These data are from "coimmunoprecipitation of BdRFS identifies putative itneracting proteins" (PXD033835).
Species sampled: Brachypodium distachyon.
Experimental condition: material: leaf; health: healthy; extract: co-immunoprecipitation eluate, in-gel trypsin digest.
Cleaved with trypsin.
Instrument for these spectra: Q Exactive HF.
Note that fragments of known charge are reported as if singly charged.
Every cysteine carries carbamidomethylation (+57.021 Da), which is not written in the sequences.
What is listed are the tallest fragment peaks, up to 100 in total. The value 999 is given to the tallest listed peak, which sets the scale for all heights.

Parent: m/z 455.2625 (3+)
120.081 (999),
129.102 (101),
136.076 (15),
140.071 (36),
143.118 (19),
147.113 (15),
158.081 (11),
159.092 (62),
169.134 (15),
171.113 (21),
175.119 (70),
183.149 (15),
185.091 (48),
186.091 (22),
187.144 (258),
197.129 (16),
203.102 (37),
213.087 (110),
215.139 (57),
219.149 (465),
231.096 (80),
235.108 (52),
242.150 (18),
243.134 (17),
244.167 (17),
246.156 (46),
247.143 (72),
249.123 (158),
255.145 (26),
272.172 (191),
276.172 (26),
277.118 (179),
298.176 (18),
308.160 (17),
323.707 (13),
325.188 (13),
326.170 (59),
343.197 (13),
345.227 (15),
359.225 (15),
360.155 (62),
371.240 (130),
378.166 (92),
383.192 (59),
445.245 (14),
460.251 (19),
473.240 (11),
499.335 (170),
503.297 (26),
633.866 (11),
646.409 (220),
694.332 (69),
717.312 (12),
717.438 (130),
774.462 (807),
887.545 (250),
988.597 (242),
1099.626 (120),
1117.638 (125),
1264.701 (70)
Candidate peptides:
1. VFETIGAFKVPR	99%
Modifications: none | Monoisotopic mass: 1362.7660 Da | Matched intensity: 87% | Taxon: Brachypodium distachyon
Assigned peaks: 120.08: F immonium | 143.12: int(IG-28) | 169.13: int(VP-28) | 171.11: int(IG) | 175.12: y1 | 187.14: int(TI-28) | 197.13: int(VP) | 203.10: int(ET-28) | 213.09: int(ET-18) | 215.14: int(TI) | 219.15: a2 | 231.10: int(ET) | 242.15: int(IGA) | 247.14: b2 | 249.12: int(FE-28) | 255.15: y2-17 | 272.17: y2 | 276.17: int(FK) | 277.12: int(FE) | 323.71: y5^2 | 343.20: int(TIGA) | 359.23: y6^2 | 360.16: int(FET-18) | 371.24: y3 | 378.17: int(FET) | 499.34: y4 | 646.41: y5 | 717.44: y6 | 774.46: y7 | 887.55: y8 | 988.60: y9 | 1099.63: y10-18 | 1117.64: y10 | 1264.70: y11